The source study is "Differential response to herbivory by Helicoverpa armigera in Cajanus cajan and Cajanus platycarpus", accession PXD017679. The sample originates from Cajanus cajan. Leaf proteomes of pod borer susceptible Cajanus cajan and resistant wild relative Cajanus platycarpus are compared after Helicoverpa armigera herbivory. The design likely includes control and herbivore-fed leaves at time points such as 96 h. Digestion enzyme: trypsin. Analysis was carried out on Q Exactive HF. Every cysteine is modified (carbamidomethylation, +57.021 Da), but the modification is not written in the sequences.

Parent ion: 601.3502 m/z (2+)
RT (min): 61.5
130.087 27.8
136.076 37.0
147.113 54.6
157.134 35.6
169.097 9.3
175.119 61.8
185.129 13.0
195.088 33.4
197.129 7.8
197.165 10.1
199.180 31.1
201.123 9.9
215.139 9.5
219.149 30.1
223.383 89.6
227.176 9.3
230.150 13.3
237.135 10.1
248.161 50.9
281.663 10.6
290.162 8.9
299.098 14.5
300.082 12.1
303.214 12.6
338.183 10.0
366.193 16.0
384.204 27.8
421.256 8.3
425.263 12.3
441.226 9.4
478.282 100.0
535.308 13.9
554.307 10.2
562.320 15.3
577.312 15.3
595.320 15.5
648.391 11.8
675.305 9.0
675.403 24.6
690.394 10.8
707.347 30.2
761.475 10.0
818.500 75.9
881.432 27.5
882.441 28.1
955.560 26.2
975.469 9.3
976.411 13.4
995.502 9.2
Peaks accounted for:
  130.087 y1-NH3
  147.113 y1
  195.088 int(HG)
  197.129 int(IT-H2O)
  199.180 int(LI-CO)
  201.123 int(IS)
  215.139 int(IT)
  219.149 a2
  227.176 int(LI)
  230.150 y2-H2O
  237.135 int(VH)
  248.161 y2
  366.193 b3-H2O
  384.204 b3
  421.256 int(HGLI)
  441.226 b4
  478.282 y9++
  535.308 y5
  554.307 b5
  648.391 y6
  761.475 y7
  818.500 y8
  955.560 y9
ID: FVHGLISSITK 99%
Mods: none; Formula: C56H92N14O15; Monoisotopic mass: 1200.6867 Da; Intensity explained: 52%; Bond coverage: 7 of 10; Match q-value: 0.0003; Measured neutral mass: 1200.686 Da; Order taken from the database: F1-V2, S7-I9